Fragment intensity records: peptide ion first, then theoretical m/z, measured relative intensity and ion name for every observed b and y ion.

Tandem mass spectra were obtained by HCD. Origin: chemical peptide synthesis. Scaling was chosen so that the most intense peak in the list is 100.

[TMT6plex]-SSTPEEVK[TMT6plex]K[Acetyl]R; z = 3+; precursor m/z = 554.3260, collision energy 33
465.800|100 (y5++)
401.279|84 (y4++)
743.930|71 (b9++)
175.119|56 (y1+)
731.377|54 (b5+)
658.877|47 (b8++)
505.282|45 (b3+)
860.420|36 (b6+)
578.848|25 (y7++)
672.888|21 (y9++)
317.202|12 (b1+)
629.372|11 (y8++)
345.224|9 (y2+)
404.234|9 (b2+)
351.745|5 (y3++)
1156.689|5 (y7+)

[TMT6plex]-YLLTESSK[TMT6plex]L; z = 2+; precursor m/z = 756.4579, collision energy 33
393.234|100 (b1+)
506.318|94 (b2+)
893.514|83 (y6+)
690.911|81 (b8++)
619.402|76 (b3+)
1006.598|65 (y7+)
663.424|51 (y4+)
1119.682|50 (y8+)
849.492|39 (b5+)
792.466|38 (y5+)
720.449|34 (b4+)
576.392|19 (y3+)
489.360|17 (y2+)
936.524|12 (b6+)
1023.556|8 (b7+)

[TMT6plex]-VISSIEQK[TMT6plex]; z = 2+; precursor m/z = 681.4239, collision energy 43
329.239|100 (b1+)
376.276|95 (y1+)
442.323|36 (b2+)
504.334|33 (y2+)
616.387|28 (b4+)
633.377|28 (y3+)
529.355|21 (b3+)
729.471|12 (b5+)
920.525|11 (y6+)
858.513|10 (b6+)
833.493|9 (y5+)
746.461|7 (y4+)
986.572|7 (b7+)
1033.609|6 (y7+)

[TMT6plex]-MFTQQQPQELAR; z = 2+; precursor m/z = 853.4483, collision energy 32
993.503|100 (b6+)
361.211|88 (b1+)
713.394|74 (y6+)
1345.686|70 (y11+)
175.119|60 (y1+)
865.444|54 (b5+)
508.279|53 (b2+)
1198.617|48 (y10+)
737.385|40 (b4+)
609.327|36 (b3+)
359.240|35 (y3+)
1347.656|32 (b9+)
969.511|30 (y8+)
841.453|26 (y7+)
1531.778|25 (b11+)
1097.570|24 (y9+)
246.156|12 (y2+)
1218.614|10 (b8+)
488.283|9 (y4+)
1460.740|7 (b10+)
616.341|6 (y5+)

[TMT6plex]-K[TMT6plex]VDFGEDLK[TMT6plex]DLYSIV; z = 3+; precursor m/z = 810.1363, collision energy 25
401.265|100 (b3++)
625.345|50 (b7++)
1056.103|41 (b12++)
1099.619|28 (b13++)
918.030|19 (b10++)
231.170|16 (y2+)
567.832|16 (b6++)
860.516|12 (b9++)
974.572|12 (b11++)
481.266|9 (y4+)

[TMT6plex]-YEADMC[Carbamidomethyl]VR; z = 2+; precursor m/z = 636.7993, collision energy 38
708.340|100 (b4+)
565.258|88 (y4+)
175.119|57 (y1+)
839.381|29 (b5+)
522.276|23 (b2+)
751.323|19 (y6+)
880.365|18 (y7+)
999.411|16 (b6+)
393.234|15 (b1+)
593.313|13 (b3+)
274.187|10 (y2+)
680.285|6 (y5+)
434.218|4 (y3+)

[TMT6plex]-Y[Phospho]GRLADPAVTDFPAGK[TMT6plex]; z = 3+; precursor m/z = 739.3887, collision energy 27
493.239|100 (b6++)
734.855|32 (b11++)
601.387|20 (y4+)
1231.688|19 (y10+)
808.390|18 (b12++)
748.456|14 (y5+)
626.818|8 (b9++)
301.197|5 (y4++)
985.471|5 (b6+)
376.276|4 (y1+)
964.530|4 (y7+)
577.284|3 (b8++)
616.348|3 (y10++)
374.731|2 (y5++)
433.297|2 (y2+)
435.725|2 (b5++)
504.334|2 (y3+)
677.342|2 (b10++)
863.482|2 (y6+)
892.435|1 (b14++)

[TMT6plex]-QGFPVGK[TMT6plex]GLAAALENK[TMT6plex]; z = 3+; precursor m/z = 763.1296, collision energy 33
863.535|100 (y13++)
562.319|82 (b3+)
707.435|78 (b10++)
778.472|75 (b12++)
742.953|72 (b11++)
671.916|58 (b9++)
358.229|54 (b1+)
490.319|49 (y2+)
965.580|44 (y15++)
765.474|40 (y11++)
619.361|36 (y3+)
732.445|35 (y4+)
586.863|32 (b7++)
803.482|32 (y5+)
376.276|31 (y1+)
874.520|29 (y6+)
415.250|27 (b2+)
835.014|26 (b13++)
899.535|26 (b14++)
945.557|25 (y7+)
615.374|24 (b8++)
758.440|22 (b5+)
1058.641|12 (y8+)
1115.662|12 (y9+)
736.964|10 (y10++)
956.556|9 (b15++)
937.069|6 (y14++)
659.371|5 (b4+)
473.282|4 (y7++)
815.009|4 (y12++)
120.081|2 (immonium F)
366.726|2 (y4++)

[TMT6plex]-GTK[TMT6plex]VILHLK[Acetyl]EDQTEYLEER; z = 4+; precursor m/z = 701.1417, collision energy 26
604.400|100 (b7++)
579.022|90 (b11+++)
497.666|89 (b9+++)
540.680|65 (b10+++)
621.708|60 (b12+++)
698.405|52 (b14+++)
535.871|51 (b6++)
709.352|39 (y5+)
304.162|29 (y2+)
939.442|29 (y7+)
403.269|27 (b7+++)
838.394|26 (y6+)
797.883|24 (y12++)
752.760|23 (b15+++)
660.942|22 (b8++)
1311.570|21 (y10+)
440.964|20 (b8+++)
1182.527|19 (y9+)
655.391|18 (b13+++)
546.288|15 (y4+)
1067.500|15 (y8+)
175.119|14 (y1+)
433.204|13 (y3+)
833.468|12 (b17+++)
745.995|10 (b9++)
868.030|10 (b11++)
741.341|9 (y11++)
810.516|8 (b10++)
1481.675|8 (y11+)
790.454|7 (b16+++)
479.328|6 (b5++)
373.252|4 (b3++)